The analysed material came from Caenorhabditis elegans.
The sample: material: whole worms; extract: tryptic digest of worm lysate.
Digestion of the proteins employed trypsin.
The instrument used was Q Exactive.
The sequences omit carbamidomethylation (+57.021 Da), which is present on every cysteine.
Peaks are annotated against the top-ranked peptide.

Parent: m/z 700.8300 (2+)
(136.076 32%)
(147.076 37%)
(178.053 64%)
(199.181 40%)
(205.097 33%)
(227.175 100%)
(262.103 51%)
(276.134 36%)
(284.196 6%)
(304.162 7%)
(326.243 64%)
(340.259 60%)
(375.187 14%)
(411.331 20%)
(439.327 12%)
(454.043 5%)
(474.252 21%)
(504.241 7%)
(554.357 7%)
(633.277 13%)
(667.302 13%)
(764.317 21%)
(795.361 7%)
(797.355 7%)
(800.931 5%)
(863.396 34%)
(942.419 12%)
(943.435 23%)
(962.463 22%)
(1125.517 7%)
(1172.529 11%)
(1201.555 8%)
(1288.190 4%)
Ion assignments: 136.076 [immonium Y]; 205.097 [b2]; 276.134 [b3]; 504.241 [y4]; 633.277 [y5]; 764.317 [y6]; 863.396 [y7]; 962.463 [y8]; 1125.517 [y9]
Possible peptides:
#1 GFAYVVMENDQK, 99%
Formula: C62H93N15O20S; Backbone bonds with an ion: 7 of 11; Observed mass: 1399.645 Da